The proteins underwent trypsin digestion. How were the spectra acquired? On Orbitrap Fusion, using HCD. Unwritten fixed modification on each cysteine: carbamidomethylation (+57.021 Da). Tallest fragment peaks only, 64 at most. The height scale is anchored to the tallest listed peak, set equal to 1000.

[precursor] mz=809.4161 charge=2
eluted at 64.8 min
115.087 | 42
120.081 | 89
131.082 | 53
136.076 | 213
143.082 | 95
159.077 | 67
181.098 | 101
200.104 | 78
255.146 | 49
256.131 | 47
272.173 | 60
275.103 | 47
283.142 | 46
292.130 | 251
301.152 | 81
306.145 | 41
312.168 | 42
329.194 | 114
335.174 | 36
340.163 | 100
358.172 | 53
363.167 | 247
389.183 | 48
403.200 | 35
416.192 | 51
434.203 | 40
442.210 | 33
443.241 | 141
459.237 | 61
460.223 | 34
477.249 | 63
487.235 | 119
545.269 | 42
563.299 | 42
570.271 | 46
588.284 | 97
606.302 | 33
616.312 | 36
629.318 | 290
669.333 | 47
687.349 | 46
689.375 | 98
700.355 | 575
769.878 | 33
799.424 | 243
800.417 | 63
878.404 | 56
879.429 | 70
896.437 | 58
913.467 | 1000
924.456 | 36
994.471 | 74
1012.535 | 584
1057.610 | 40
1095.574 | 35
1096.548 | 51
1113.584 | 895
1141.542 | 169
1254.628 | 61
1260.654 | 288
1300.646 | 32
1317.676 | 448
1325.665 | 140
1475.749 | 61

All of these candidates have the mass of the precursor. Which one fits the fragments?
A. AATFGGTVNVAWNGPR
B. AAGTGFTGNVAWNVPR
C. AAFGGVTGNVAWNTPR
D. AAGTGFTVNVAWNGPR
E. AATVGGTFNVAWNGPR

It is D, AAGTGFTVNVAWNGPR. Matches among the b and y ions: 11 for A, 10 for B, 3 for C, 16 for D and 9 for E.

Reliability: almost certain
Peak identities: 272.173 = y2 +PR | 329.194 = y3 +G | 443.241 = y4 +N | 629.318 = y5 +W | 700.355 = y6 +A | 799.424 = y7 +V | 913.467 = y8 +N | 1012.535 = y9 +V | 1113.584 = y10 +T | 1260.654 = y11 +F | 1317.676 = y12 +G | 1475.749 = y14 +GT | 143.082 = b2 +AA | 200.104 = b3 +G | 301.152 = b4 +T | 358.172 = b5 +G | 255.146 = y2-NH3 | 312.168 = y3-NH3 | 896.437 = y8-NH3 | 1095.574 = y10-H2O | 1096.548 = y10-NH3 | 1300.646 = y12-NH3 | 283.142 = b4-H2O | 340.163 = b5-H2O | 487.235 = b6-H2O | 588.284 = b7-H2O | 687.349 = b8-H2O | 115.087 = a2 | 131.082 = int GT-CO | 159.077 = int GT | 306.145 = int TGF | 120.081 = immonium F
Probably mixed in: YQAIFDNTTSLTDK, charge 2, m/z 808.90; its peaks: 292.130 = b2 | 363.167 = b3 | 994.471 = y9 | 1141.542 = y10 | 1254.628 = y11 | 1325.665 = y12